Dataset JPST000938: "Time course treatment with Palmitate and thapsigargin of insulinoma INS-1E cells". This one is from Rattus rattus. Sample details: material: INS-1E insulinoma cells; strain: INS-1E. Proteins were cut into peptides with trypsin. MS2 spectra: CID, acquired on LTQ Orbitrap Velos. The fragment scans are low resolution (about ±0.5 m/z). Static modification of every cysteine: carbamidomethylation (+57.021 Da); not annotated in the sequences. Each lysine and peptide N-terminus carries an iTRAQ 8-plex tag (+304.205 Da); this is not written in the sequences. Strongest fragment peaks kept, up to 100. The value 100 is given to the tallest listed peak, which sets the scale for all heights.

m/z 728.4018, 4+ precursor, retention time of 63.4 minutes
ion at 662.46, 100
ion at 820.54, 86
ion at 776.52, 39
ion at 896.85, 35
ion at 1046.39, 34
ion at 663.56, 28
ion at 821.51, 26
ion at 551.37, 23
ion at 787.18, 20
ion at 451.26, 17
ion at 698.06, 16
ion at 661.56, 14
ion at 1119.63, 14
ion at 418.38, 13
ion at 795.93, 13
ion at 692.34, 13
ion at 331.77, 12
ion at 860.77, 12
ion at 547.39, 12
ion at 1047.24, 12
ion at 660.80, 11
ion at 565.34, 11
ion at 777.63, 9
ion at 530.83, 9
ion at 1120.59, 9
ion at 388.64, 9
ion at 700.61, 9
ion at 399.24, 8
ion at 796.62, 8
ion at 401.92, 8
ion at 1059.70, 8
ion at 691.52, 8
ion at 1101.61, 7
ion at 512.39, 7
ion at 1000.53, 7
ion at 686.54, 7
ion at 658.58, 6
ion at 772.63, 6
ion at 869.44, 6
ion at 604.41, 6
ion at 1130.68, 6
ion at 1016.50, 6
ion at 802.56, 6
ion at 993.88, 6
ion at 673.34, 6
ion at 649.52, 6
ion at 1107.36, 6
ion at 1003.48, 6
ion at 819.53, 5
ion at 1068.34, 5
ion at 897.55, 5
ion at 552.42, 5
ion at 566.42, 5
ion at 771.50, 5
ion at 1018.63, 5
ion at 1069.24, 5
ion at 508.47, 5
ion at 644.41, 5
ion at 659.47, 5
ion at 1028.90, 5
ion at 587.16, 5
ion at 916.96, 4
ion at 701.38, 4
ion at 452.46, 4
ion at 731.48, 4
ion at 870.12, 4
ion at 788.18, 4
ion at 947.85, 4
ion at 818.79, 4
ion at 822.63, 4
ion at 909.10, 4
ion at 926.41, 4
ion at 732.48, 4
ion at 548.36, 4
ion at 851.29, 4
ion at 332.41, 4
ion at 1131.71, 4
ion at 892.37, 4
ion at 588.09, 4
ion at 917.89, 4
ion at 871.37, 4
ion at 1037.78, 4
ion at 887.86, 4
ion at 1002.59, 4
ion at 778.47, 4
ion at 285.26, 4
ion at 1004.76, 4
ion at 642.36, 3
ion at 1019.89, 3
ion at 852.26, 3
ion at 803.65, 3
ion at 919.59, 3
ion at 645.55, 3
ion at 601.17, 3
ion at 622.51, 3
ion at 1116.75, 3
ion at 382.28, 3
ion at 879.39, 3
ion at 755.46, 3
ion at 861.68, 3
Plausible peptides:
- IEGSEPTTPFNLFIGNLNPNK: confident, 99%
Modified residues: only the fixed ones; Chemical formula: C118[13C]14H208N32[15N]2O39; Precursor error: +1.1 ppm; Matched intensity: 56%; Backbone bonds with an ion: 13 of 20; Stretches of unproven order: P6-T7, P9-L12, F13-I14, G15-L17
Annotated peaks: y_3 at 662.46, b_5 at 820.54, y_4 at 776.52, y_13++ at 896.85, y_16++ at 1046.39, y_3 isotope at 663.56, b_5 isotope at 821.51, b_12-H2O++ at 787.18, y_1 at 451.26, b_8 at 1119.63, b_1 at 418.38, b_12++ at 795.93, y_3++ at 331.77, b_13-H2O++ at 860.77, b_2 at 547.39, y_2 at 565.34, y_4 isotope at 777.63, y_7++ at 530.83, b_8 isotope at 1120.59, b_4 at 691.52, b_7-H2O at 1000.53, b_3 at 604.41, y_2 isotope at 566.42, b_7 at 1018.63, y_3-H2O at 644.41